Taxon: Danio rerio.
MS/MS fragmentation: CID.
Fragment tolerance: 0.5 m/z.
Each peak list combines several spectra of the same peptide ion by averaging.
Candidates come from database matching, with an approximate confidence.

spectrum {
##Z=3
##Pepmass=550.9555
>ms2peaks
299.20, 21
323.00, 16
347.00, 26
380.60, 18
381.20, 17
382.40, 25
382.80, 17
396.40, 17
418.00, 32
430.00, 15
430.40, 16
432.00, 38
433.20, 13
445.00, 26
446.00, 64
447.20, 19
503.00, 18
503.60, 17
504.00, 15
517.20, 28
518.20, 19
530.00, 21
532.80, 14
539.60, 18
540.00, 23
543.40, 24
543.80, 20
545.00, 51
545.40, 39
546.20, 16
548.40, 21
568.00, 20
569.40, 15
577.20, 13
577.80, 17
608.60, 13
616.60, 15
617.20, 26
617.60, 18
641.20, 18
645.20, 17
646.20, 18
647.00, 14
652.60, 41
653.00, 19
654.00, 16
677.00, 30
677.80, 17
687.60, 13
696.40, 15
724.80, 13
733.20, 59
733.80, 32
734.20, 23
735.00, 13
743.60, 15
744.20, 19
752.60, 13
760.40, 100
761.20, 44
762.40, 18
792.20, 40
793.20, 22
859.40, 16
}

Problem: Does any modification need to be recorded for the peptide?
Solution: Yes, modified as follows: oxidation on M6.

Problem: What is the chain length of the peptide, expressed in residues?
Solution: A total of 15 residues.

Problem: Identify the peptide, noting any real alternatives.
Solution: NALAQM[Oxidation]FVNEVASIK
Certainty: 99%

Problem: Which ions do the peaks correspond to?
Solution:
  347.00 y3 +SIK
  418.00 y4 +A
  517.20 y5 +V
  646.20 y6 +E
  760.40 y7 +N
  380.60 y7++
  859.40 y8 +V
  430.40 y8++
  577.20 y10++ +M[Oxidation]F
  641.20 y11++ +Q
  677.00 y12++ +A
  733.20 y13++ +L
  645.20 b6
  792.20 b7 +F
  446.00 b8++ +V
  652.60 b12++
  696.40 b13++ +S
  503.60 y9++ or b9++
  617.20 b11++ or a6
  545.00 precursor-H2O+++
  793.20 b7 13C

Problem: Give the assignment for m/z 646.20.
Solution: At m/z 646.20 the ion is y6, which denotes the last 6 residues (EVASIK), charge 1+.

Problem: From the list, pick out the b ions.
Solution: b6, b7, b8, b12 and b13.